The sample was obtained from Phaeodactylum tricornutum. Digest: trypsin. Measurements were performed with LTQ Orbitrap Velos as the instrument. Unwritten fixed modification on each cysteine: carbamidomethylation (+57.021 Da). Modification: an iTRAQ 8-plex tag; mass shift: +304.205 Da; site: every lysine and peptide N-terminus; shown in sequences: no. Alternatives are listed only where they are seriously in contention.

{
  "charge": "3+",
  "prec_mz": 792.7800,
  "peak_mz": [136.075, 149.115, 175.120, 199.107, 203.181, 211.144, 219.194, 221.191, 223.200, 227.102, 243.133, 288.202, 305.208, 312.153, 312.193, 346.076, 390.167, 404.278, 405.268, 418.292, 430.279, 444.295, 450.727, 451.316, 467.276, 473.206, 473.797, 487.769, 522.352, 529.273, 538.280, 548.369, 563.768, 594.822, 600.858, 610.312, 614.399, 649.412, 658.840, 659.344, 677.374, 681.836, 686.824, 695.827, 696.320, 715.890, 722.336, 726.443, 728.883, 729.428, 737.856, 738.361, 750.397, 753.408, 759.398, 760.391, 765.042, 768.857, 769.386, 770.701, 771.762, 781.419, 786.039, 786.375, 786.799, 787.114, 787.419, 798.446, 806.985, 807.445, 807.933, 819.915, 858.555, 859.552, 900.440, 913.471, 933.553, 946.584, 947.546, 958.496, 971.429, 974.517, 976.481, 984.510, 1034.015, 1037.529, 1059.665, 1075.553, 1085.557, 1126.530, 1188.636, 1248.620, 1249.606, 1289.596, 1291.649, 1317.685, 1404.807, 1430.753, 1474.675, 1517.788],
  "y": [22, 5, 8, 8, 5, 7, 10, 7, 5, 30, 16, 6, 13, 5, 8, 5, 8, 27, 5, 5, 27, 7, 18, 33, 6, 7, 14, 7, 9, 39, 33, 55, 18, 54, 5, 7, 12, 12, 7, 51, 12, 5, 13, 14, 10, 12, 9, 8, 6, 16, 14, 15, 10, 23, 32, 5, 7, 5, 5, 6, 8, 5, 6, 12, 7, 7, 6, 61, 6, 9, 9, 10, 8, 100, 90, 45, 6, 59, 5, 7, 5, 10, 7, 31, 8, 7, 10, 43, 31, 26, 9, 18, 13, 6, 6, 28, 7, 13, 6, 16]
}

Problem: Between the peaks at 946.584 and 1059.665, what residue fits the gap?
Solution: They sit 113.081 apart, and that matches leucine or isoleucine (L/I) (residue mass 113.084).

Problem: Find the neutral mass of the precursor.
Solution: Neutral mass = 3 × (m/z − 1.00728) = 2375.318 Da.

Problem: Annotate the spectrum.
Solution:
  312.193 PLT internal
  430.279 y5++
  451.316 y1
  473.797 y6++
  548.369 y2
  649.412 y3
  677.374 b4
  787.114 parent-NH3+++
  859.552 y5
  946.584 y6
  976.481 b7
  1059.665 y7
  1075.553 b8
  1188.636 b9
  1317.685 b10
  1430.753 b11
  1517.788 b12

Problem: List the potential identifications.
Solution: GVN[Deamidated]TPDSVLEISPLTPK 95%

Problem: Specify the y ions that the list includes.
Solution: y1, y2, y3, y5, y6 and y7.

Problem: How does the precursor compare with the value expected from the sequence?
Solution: The calculated m/z is 792.7876, so the error is -9.6 ppm.

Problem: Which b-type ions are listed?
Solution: b4, b7, b8, b9, b10, b11 and b12.